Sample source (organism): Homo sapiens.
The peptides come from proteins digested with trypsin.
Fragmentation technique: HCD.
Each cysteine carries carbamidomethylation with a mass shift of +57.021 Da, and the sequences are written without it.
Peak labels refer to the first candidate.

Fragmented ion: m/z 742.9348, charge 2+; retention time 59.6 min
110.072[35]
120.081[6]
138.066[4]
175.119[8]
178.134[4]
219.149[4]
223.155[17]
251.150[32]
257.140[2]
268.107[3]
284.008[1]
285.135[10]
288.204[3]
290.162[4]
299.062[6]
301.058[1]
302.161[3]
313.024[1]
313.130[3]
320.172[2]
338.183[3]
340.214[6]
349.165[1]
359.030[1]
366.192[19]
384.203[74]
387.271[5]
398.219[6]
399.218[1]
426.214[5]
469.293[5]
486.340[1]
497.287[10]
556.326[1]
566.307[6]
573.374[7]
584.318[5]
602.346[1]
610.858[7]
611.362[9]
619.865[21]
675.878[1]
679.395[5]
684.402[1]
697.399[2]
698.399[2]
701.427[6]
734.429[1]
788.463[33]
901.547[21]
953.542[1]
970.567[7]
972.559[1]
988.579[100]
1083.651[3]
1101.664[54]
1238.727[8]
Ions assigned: imm. H at 110.072; imm. F at 120.081; y1 at 175.119; a2 at 219.149; int(HL-CO) at 223.155; int(HL) at 251.150; int(FH-CO) at 257.140; int(FH) at 285.135; y2 at 288.204; int(HLS-H2O) at 320.172; int(HLS) at 338.183; b3-H2O at 366.192; b3 at 384.203; y3 at 387.271; int(FHL) at 398.219; a4 at 469.293; y4 at 486.340; b4 at 497.287; a5 at 556.326; b5-H2O at 566.307; y5 at 573.374; b5 at 584.318; y11-H2O++ at 610.858; y11-H2O++ isotope at 611.362; y11++ at 619.865; b6-H2O at 679.395; y6-NH3 at 684.402; b6 at 697.399; y6 at 701.427; y7 at 788.463; y8 at 901.547; y9-H2O at 970.567; y9 at 988.579; y10-H2O at 1083.651; y10 at 1101.664; y11 at 1238.727
First choice: VFHLSLSQSVVLR
Certainty: 0.99
Mods: none; Molecular formula: C68H113N19O18; Calculated mass: 1483.8511 Da; Intensity explained: 91%; Bonds covered: 11 of 12; Protein: U6 snRNA phosphodiesterase 1 (USB1, Q9BQ65); Residues: 118-130; Taxon: Homo sapiens; Precursor neutral mass: 1483.855 Da; Stretches of unproven order: V1-F2